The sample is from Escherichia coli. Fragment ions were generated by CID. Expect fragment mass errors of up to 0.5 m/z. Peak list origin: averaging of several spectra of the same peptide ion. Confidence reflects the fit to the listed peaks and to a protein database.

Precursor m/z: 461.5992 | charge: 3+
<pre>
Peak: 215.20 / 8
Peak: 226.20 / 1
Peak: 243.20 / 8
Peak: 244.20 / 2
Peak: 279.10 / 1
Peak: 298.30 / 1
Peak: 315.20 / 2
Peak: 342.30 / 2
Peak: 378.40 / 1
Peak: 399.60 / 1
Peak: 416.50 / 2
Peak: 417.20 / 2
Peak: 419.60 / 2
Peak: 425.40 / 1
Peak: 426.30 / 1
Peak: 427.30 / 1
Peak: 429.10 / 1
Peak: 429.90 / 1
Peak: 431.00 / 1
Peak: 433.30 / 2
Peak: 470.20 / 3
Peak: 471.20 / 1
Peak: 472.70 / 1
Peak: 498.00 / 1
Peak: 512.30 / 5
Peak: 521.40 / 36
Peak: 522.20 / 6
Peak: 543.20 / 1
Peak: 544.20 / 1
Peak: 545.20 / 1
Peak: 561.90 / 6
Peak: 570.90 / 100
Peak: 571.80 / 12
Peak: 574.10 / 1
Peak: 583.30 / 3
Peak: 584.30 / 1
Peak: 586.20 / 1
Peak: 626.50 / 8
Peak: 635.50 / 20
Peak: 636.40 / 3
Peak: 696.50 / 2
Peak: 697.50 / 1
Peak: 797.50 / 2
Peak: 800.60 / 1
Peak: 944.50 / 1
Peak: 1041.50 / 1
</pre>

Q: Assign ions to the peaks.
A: 215.20 [a2], 243.20 [b2], 470.20 [y3], 471.20 [y3 13C], 512.30 [y8-H2O++], 521.40 [y8++], 561.90 [y9-H2O++], 570.90 [y9++], 583.30 [y4], 584.30 [y4 13C], 626.50 [y10-H2O++], 635.50 [y10++], 696.50 [y5], 697.50 [y5 13C]

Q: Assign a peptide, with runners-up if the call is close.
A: LEVPFTLLWHK (confident, 99%)

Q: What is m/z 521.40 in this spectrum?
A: The peak at m/z 521.40 is assigned to y8++, which represents the last 8 residues (PFTLLWHK), charge 2+.

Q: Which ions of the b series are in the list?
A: b2.

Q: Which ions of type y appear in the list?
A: y3, y4, y5, y8, y9 and y10.